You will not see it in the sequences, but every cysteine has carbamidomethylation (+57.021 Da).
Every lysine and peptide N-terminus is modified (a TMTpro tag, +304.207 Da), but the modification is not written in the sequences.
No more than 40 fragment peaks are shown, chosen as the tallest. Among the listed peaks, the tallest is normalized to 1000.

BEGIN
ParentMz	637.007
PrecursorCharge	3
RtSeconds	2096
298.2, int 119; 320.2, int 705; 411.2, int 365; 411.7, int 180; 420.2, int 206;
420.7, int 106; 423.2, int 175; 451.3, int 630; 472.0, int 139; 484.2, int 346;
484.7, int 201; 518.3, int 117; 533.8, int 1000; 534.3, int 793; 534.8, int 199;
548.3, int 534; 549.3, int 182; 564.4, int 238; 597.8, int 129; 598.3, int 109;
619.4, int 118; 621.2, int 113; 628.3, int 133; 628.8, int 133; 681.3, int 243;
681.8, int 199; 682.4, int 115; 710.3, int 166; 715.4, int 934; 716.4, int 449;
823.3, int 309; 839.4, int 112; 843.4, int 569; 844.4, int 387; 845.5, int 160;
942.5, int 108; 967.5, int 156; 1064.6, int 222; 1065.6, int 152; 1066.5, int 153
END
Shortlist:
* AAAYSAQVQPVDGATR, 0.90
Modifications: only the fixed ones | Bonds covered: 6 of 15 | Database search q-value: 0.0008 | Source protein: UPF0488 protein C8orf33 (C8orf33, Q9H7E9) | Protein positions: 183-198 | Species: Homo sapiens | Measured neutral mass: 1907.999 Da
Peaks accounted for: 472.0 y9^2 | 484.2 b7^2 | 518.3 b3 | 533.8 b8^2 | 597.8 b9^2 | 681.3 b4 | 715.4 y7 | 716.4 y7 M+1 | 839.4 b6 | 843.4 y8 | 844.4 y8 M+1 | 942.5 y9 | 967.5 b7 | 1066.5 b8

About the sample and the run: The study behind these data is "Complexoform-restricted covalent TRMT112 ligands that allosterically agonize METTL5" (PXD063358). Sample source (organism): Homo sapiens. The peptides result from digestion with trypsin. Peptides were fragmented with CID. The fragment scans are low resolution (about ±0.5 m/z).